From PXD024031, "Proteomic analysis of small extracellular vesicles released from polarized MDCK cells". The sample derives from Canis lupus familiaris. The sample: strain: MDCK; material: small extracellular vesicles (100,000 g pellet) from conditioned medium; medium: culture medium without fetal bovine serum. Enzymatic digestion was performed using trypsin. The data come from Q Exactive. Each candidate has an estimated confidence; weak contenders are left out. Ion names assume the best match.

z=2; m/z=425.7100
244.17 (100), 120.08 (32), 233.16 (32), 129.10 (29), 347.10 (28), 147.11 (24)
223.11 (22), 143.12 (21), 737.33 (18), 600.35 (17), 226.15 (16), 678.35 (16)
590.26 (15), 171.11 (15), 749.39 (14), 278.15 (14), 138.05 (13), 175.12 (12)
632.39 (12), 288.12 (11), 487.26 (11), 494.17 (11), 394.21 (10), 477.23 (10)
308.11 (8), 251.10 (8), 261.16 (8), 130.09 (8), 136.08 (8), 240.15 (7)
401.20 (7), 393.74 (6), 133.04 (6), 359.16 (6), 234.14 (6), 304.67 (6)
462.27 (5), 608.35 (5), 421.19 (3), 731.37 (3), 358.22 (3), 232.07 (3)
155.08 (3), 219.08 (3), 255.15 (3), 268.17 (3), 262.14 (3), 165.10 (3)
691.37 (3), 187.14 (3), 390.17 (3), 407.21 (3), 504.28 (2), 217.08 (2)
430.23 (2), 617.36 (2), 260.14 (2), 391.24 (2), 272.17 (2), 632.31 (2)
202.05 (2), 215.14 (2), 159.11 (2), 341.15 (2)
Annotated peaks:
mz,ion
147.11,y_1 +K
244.17,y_2 +P
430.23,y_4 +AD
590.26,y_5 +C[Carbamidomethyl]
737.33,y_6 +F
261.16,b_2 +IF
421.19,b_3 +C[Carbamidomethyl]
129.10,y_1-H2O
130.09,y_1-NH3
226.15,y_2-H2O
233.16,a_2
347.10,C[Carbamidomethyl]AD internal
494.17,FC[Carbamidomethyl]AD internal
120.08,imm(F)
133.04,imm(C(cam))
Possible peptides:
1. IFC[Carbamidomethyl]ADPK [95%]
Elemental formula: C38H59N9O11S; Calculated mass: 849.4055 Da; Mass error: -0.0 ppm; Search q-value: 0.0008; Protein match: C-C motif chemokine 17 (CX3CL1, A0A8C0YVN8); Position in protein: 72-78; Species: Canis lupus; Observed mass: 849.405 Da
Likely co-fragmented peptide: VASEALMK (2+, m/z 424.73): b_2 171.11, y_2 278.15, y_3 391.24, y_4 462.27, y_6 678.35, y_7 749.39